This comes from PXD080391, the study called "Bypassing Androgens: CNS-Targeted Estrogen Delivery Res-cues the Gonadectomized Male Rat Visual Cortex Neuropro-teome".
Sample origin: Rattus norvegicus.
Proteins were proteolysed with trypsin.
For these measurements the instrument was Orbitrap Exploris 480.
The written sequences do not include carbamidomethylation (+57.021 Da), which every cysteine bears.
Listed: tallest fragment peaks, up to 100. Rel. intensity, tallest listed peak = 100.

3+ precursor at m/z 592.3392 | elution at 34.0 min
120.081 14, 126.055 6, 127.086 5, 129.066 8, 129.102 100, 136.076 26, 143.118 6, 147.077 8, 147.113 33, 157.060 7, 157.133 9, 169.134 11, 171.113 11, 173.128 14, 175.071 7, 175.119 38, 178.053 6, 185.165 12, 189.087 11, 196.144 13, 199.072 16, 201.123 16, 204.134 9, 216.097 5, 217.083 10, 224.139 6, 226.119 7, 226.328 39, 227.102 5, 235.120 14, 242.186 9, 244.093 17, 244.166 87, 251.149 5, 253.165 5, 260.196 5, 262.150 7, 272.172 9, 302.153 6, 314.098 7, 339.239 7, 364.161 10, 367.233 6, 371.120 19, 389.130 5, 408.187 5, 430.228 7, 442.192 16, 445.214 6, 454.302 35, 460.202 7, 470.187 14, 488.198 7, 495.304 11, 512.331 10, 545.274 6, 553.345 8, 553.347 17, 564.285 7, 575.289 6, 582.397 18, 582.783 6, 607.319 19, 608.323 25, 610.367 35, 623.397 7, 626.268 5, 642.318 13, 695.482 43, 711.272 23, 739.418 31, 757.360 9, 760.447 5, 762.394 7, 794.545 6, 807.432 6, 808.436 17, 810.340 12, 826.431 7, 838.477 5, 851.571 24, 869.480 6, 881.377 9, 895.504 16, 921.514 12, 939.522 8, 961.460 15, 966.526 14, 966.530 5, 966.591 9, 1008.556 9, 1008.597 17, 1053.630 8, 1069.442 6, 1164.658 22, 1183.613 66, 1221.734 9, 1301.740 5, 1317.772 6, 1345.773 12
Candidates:
  LRGPAKGEAGVEGPPLAR: 90%
Elemental formula: C77H131N25O23
Calculated mass: 1773.9850 Da
Mass error: +6.1 ppm
Intensity explained: 12%
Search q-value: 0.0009
Measured neutral mass: 1773.996 Da
Stretches of unproven order: L1-A5, G7-E8, P14-A17
Annotated peaks: 127.086 b2-NH3++ | 175.119 y1 | 253.165 b2-NH3 | 495.304 b5 | 553.347 y5 | 610.367 y6 | 623.397 b6 | 739.418 y7 | 838.477 y8 | 895.504 y9 | 966.530 y10
Likely co-fragmented peptide: ESDGVLKPLPK, 2+, precursor 591.84. Ions: 147.113 y1 | 217.083 b2 | 244.166 y2 | 389.130 b4 | 454.302 y4 | 488.198 b5 | 582.397 y5 | 695.482 y6 | 794.545 y7 | 826.431 b8 | 851.571 y8 | 1053.630 y10